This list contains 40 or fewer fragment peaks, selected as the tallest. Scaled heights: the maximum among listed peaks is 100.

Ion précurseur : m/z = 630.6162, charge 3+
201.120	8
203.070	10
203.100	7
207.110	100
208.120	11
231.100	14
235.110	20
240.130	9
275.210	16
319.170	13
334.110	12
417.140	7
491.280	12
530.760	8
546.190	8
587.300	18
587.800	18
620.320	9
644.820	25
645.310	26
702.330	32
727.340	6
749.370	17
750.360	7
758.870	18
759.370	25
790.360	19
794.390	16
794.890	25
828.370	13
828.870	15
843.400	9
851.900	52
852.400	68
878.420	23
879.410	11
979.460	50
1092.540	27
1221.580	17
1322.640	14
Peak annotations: y(2) +KK = 275.210; y(4) +SE = 491.280; y(5) +E = 620.320; y(6) +E = 749.370; y(7) +E = 878.420; y(8) +T = 979.460; y(9) +L = 1092.540; y(10) +E = 1221.580; y(11) +T = 1322.640; y(12)++ +M = 727.340; y(14)++ +SD = 828.370; b(2) +AY = 235.110; a(2) = 207.110; internal SDM = 334.110; y(14)++ iso1 = 828.870
Possible identities:
1. AYSDMTELTEEESEKK: 99%
Molecular formula: C78H124N18O34S
Error: +1.0 ppm
Share of listed intensity explained: 43%
Source protein: Regulator of microtubule dynamics protein 3 (Rmdn3, Q66H15)
Protein positions: 284-299
Neutral mass: 1888.827 Da
Residues whose order the peaks leave open: A1-Y2, S3-D4, S13-E14

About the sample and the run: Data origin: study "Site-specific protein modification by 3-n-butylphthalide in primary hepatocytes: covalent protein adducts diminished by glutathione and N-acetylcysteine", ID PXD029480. Biological source: Rattus norvegicus. The sample was digested using trypsin. The instrument used was Q Exactive HF-X.